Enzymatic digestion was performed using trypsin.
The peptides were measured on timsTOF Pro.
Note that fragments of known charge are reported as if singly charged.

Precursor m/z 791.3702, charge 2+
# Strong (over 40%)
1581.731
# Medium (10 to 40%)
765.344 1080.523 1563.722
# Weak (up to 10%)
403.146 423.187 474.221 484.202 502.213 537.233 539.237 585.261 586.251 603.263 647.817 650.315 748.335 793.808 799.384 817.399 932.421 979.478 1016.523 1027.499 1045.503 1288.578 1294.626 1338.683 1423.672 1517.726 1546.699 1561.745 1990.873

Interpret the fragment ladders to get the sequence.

The precursor at m/z 791.3702, charge 2+, has a neutral mass of 1580.726 Da.

y ladder (C-terminus first), start = water + proton (19.018):
y? 423.187: +404.169 = an unassigned stretch
y? 537.233: +114.046 = N
y? 650.315: +113.082 = L/I
y? 765.344: +115.029 = D
y? 979.478: +214.134 = maybe L/I + T; order not shown
y? 1080.523: +101.045 = T
y? 1294.626: +214.103 = maybe D + V; order not shown
y? 1423.672: +129.046 = E
Beyond the last y ion, up to the whole peptide (MH+): 158.06 = maybe A + S, or G + T; order not shown

The b ladder begins at 1.007 (a proton) and is read from the N-terminus:
b? 403.146: +402.139 = an unassigned stretch
b? 502.213: +99.067 = V
b? 603.263: +101.050 = T
b? 817.399: +214.136 = maybe L/I + T; order not shown
b? 932.421: +115.022 = D
b? 1045.503: +113.082 = L/I
b? 1288.578: +243.075 = maybe D + Q, or E + N; order not shown
MH+ - H2O - last b ion: 275.14 = maybe F + K, or F + Q, or K + M(+15.99); order not shown

The complement of y 1294.626 lies 115.03 from b 403.146: D
The complement of y 423.187 lies 129.02 from b 1288.578: E

What the steps support is <158.06>EDVT<214.136>DLNE<275.14>; they leave the rest open. I and L are not distinguished.

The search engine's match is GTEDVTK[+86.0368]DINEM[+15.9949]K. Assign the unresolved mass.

Gap 158.06 -> GT (158.069)
Gap 214.136 -> K[+86.0368] (214.132)
Gap 275.14 -> M[+15.9949]K (275.130)
Calculated mass 1580.724 Da; observed 1580.726 Da.

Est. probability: 90%
Fragment annotation:
* 403.15 = b(4)
* 423.19 = y(3)
* 474.22 = a(5)
* 484.20 = b(5)-18
* 502.21 = b(5)
* 537.23 = y(4)
* 603.26 = b(6)
* 647.82 = y(10)^2
* 650.32 = y(5)
* 765.34 = y(6)
* 799.38 = b(7)-18
* 817.40 = b(7)
* 932.42 = b(8)
* 979.48 = y(7)
* 1016.52 = y(8)-64
* 1027.50 = b(9)-18
* 1045.50 = b(9)
* 1080.52 = y(8)
* 1288.58 = b(11)
* 1294.63 = y(10)
* 1423.67 = y(11)
* 1581.73 = prec